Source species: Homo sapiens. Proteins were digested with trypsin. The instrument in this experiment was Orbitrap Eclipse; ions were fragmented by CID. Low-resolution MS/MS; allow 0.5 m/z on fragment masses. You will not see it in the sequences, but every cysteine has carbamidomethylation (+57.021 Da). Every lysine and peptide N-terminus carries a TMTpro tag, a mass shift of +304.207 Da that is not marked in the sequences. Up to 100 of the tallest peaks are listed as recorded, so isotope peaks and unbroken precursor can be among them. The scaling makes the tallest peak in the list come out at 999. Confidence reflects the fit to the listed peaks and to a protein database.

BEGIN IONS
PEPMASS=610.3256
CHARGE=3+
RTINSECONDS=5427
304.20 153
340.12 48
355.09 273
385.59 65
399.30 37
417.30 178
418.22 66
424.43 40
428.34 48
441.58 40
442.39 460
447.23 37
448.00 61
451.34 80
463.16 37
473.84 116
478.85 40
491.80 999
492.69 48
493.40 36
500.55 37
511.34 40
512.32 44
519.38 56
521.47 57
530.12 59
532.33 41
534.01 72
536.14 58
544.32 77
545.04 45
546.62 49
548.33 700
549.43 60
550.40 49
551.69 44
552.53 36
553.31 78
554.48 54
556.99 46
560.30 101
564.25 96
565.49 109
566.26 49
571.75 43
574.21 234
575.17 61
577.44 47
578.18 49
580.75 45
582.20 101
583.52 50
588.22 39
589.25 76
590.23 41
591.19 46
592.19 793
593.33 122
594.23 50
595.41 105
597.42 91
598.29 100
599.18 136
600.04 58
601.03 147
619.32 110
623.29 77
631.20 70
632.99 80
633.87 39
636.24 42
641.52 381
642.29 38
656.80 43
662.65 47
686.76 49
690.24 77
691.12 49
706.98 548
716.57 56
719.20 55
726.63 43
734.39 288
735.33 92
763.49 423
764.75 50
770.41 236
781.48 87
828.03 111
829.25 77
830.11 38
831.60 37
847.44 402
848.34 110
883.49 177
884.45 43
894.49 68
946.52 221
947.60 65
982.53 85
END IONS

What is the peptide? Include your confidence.
TGCFIVIDAMLER
Confidence: 99%

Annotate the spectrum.
304.20 y2 | 417.30 y3 | 548.33 y4 | 619.32 y5 | 734.39 y6 | 847.44 y7 | 946.52 y8 | 473.84 y8++ | 623.29 b3 | 770.41 b4 | 883.49 b5 | 442.39 b5++ | 982.53 b6 | 491.80 b6++ | 641.52 b9++ | 706.98 b10++ | 763.49 b11++ | 828.03 b12++ | 399.30 y3-H2O | 418.22 y3 M+1 | 549.43 y4 M+1 | 735.33 y6 M+1 | 848.34 y7 M+1 | 884.45 b5 M+1 | 947.60 y8 M+1

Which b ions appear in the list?
b3, b4, b5, b6, b9, b10, b11 and b12.

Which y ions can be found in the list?
y2, y3, y4, y5, y6, y7 and y8.

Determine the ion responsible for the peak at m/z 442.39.
m/z 442.39 is labelled b5++, which refers to the first 5 residues (TGCFI), charge 2+.